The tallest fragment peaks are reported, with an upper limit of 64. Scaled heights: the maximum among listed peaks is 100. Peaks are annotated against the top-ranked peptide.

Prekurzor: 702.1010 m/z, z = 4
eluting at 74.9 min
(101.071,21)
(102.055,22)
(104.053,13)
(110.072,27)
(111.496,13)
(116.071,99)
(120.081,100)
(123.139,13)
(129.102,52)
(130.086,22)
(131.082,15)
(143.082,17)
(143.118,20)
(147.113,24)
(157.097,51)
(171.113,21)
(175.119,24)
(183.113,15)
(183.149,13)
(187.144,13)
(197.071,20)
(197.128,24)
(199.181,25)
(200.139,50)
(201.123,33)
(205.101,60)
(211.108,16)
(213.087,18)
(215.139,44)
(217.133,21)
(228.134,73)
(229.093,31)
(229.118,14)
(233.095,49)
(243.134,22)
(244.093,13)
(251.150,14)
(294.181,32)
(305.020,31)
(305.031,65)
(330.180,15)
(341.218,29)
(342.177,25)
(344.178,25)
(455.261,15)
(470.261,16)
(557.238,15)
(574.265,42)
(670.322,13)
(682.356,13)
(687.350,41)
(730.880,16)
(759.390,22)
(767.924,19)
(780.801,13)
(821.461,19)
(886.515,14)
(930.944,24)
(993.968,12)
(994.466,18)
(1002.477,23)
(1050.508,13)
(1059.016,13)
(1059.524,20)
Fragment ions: 147.113 -> y1, 294.181 -> y2, 886.515 -> y7, 682.356 -> y11^2, 233.095 -> b2, 574.265 -> b5, 687.350 -> b6, 129.102 -> y1-H2O, 130.086 -> y1-NH3, 994.466 -> y17-H2O^2, 557.238 -> b5-NH3, 670.322 -> b6-NH3, 205.101 -> a2, 341.218 -> internal NII, 342.177 -> internal LNN, 455.261 -> internal LNNI, 470.261 -> internal NIIE, 101.071 -> immonium Q, 102.055 -> immonium E, 104.053 -> immonium M, 110.072 -> immonium H, 120.081 -> immonium F
Shortlist: {"TMLNNIIENNDGP[+15.9949]FENSTIQHIFK": "80%", "TM[+15.9949]LNNIIENNDGPFENSTIQHIFK": "5%"}
Same sequence; the site is what is uncertain.
Protein: Protein AroA(G) (aroA, P39912)
Taxon: Bacillus subtilis
Neutral mass: 2804.375 Da

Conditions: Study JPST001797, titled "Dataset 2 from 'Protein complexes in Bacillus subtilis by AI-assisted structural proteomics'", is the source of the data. Sampled organism(s): Bacillus subtilis subsp. subtilis str. 168. Recorded for this sample: strain: 168; material: cell debris (insoluble fraction); treatment: in-cell crosslinking with DSSO; fraction: SCX 3, SEC 6. The proteins were cleaved with trypsin. Instrument used: Q Exactive HF.